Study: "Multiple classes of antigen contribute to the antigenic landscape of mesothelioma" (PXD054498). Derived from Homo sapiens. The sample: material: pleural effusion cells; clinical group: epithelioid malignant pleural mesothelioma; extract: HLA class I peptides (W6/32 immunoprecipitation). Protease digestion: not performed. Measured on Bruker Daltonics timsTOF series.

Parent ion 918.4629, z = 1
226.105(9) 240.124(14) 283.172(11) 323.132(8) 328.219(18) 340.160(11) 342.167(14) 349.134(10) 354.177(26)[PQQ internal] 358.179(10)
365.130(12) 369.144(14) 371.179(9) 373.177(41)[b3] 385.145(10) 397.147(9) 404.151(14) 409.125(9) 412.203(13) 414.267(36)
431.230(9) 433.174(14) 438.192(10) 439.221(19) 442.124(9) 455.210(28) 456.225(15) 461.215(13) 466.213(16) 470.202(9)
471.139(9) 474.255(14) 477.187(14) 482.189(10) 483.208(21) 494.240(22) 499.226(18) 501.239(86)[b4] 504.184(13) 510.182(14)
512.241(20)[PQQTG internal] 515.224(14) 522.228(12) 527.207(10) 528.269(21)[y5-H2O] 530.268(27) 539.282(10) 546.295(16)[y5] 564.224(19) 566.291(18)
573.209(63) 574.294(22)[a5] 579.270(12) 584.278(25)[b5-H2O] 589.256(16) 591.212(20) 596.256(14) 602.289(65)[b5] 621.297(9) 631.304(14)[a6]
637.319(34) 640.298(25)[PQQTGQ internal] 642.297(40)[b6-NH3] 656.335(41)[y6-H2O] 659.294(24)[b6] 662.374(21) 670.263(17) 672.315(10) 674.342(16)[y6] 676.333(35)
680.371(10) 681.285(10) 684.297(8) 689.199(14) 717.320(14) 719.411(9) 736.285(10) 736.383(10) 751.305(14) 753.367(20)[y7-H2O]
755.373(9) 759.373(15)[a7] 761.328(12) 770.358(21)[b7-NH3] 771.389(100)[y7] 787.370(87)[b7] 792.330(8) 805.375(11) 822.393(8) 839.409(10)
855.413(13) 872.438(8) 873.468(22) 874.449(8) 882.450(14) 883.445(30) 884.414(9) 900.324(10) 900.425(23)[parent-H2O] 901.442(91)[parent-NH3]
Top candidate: FPQQTGQL
Posterior probability: 99%
Other candidates: none in contention
PTMs: none
Precursor mass error: -5.5 ppm
Share of listed intensity explained: 42%
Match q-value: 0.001
Taxon: Homo sapiens
Residues whose order the peaks leave open: none